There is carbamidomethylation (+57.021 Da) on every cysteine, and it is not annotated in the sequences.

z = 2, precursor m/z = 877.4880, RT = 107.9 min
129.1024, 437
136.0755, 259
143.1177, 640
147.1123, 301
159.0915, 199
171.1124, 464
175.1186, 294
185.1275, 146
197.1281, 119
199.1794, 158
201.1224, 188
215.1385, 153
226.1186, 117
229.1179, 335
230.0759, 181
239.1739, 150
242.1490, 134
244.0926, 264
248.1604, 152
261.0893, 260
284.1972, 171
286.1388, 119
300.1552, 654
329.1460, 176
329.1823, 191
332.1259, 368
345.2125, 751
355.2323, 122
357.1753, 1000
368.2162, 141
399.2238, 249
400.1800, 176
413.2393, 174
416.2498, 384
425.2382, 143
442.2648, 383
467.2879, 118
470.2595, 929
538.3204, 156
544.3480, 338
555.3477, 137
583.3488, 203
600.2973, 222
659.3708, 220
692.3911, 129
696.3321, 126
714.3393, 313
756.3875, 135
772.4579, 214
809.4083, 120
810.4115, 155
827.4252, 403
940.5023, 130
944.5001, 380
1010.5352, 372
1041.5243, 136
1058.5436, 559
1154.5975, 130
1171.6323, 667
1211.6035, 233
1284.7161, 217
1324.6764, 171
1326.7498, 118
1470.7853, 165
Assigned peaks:
y1	147.1123
y2	248.1604
y3	345.2125
y4	416.2498
y5	544.3480
y6	659.3708
y7	772.4579
y9	944.5001
y10	1058.5436
y11	1171.6323
y12	1284.7161
y14	1470.7853
b2	171.1124
b3	284.1972
b4	399.2238
b5	470.2595
b6	583.3488
y1-H2O	129.1024
y10-NH3	1041.5243
y11-NH3	1154.5975
a2	143.1177
a5	442.2648
a6	555.3477
int(AI)	185.1275
int(ID-CO)	201.1224
int(ID)	229.1179
int(GDI)	286.1388
int(IDA)	300.1552
int(LNGD)	400.1800
int(IIDA)	413.2393
Peptide call: GIIDAILNGDIDKAPTK (0.99)
Chemical formula: C77H132N20O26
Precursor error: -0.4 ppm
Intensity explained: 58%
Cleavages seen: 14 of 16
Stretches of unproven order: G1-I2, G9-D10

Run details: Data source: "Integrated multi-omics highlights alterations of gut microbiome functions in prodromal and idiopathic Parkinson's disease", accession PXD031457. Sample details: organism: human gut metagenome; material: feces. For digestion, trypsin was used. Spectrometer: Q Exactive HF.